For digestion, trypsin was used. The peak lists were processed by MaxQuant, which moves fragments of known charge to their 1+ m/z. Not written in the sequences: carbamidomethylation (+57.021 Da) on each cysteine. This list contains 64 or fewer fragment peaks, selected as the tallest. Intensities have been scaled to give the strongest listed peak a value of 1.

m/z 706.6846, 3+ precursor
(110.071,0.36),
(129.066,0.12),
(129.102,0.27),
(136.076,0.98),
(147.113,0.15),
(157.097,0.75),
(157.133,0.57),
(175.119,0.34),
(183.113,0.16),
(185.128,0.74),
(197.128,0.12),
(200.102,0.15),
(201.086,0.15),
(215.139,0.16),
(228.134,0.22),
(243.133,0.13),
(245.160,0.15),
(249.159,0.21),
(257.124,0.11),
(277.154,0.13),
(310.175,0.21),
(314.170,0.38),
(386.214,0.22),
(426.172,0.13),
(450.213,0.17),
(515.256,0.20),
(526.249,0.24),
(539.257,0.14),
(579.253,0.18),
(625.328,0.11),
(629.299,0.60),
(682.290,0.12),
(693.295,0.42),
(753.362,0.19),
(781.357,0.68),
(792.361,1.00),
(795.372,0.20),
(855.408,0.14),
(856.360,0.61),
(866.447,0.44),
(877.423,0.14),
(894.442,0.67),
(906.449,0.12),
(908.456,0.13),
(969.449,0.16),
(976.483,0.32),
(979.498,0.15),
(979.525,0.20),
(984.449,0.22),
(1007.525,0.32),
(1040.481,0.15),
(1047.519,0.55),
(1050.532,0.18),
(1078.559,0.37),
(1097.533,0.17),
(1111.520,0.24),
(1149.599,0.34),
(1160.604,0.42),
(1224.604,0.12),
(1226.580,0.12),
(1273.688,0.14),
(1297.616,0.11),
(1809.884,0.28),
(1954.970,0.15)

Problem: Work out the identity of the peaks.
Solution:
* 175.12 = y1
* 450.21 = y3
* 579.25 = y4
* 693.30 = y5
* 856.36 = y6
* 969.45 = y7
* 1040.48 = y8
* 1111.52 = y9
* 1224.60 = y10
* 157.10 = b2
* 228.13 = b3
* 781.36 = b8
* 894.44 = b9
* 1007.53 = b10
* 1078.56 = b11
* 1149.60 = b12
* 386.21 = y3-CH4SO
* 515.26 = y4-CH4SO
* 629.30 = y5-CH4SO
* 792.36 = y6-CH4SO
* 976.48 = y8-CH4SO
* 1047.52 = y9-CH4SO
* 1160.60 = y10-CH4SO
* 1273.69 = y11-CH4SO
* 1954.97 = y18-CH4SO
* 877.42 = b9-NH3
* 129.10 = a2
* 753.36 = a8
* 866.45 = a9
* 979.53 = a10
* 129.07 = int. GA
* 157.13 = int. IA-CO
* 185.13 = int. IA
* 200.10 = int. AQ
* 249.16 = int. IY-CO
* 257.12 = int. GAQ
* 277.15 = int. IY
* 426.17 = int. SSNH
* 110.07 = imm H
* 136.08 = imm Y

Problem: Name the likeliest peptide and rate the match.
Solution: VGAQSSNHLIAAIYNEQM(+15.99)R
Conf.: 0.99
Also possible: none

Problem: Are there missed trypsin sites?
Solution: Zero.

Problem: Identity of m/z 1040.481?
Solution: What appears at m/z 1040.481 is y8, namely the last 8 residues (AIYNEQMR), charge 1+.

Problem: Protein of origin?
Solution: GMP synthase (glutamine-hydrolyzing) (LOC118271647, A0A9R0D7N3, Spodoptera frugiperda), residues 183 to 201; number of other genes with the same peptide: 1.